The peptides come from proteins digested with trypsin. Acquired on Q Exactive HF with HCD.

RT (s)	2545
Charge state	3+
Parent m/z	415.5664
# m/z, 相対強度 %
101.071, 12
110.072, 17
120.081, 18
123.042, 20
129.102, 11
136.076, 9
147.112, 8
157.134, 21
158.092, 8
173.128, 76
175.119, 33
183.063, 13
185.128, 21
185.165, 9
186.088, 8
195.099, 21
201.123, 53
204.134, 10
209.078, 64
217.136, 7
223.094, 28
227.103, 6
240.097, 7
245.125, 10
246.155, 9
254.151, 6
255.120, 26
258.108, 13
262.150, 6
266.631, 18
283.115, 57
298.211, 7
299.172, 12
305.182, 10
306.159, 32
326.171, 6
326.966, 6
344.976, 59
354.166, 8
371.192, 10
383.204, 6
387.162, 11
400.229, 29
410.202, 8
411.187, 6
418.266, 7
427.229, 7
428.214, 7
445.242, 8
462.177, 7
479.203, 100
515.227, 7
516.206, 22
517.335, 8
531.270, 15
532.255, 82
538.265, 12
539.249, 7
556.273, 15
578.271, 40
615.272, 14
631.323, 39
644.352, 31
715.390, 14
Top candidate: RDDEVIVLTGK [fairly confident, 90%]
Modified residues: none; Molecular formula: C53H93N15O19; Monoisotopic mass: 1243.6772 Da; Precursor mass error: +0.1 ppm; Explained intensity: 12%; Backbone bonds with an ion: 8 of 10; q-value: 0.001
Labelled peaks:
y4-NH3++ 201.123
b4+ 516.206
b5+ 615.272
y1-H2O+ 129.102
b3+ 387.162
y3+ 305.182
y2+ 204.134
y5+ 517.335
y1+ 147.112
y4+ 418.266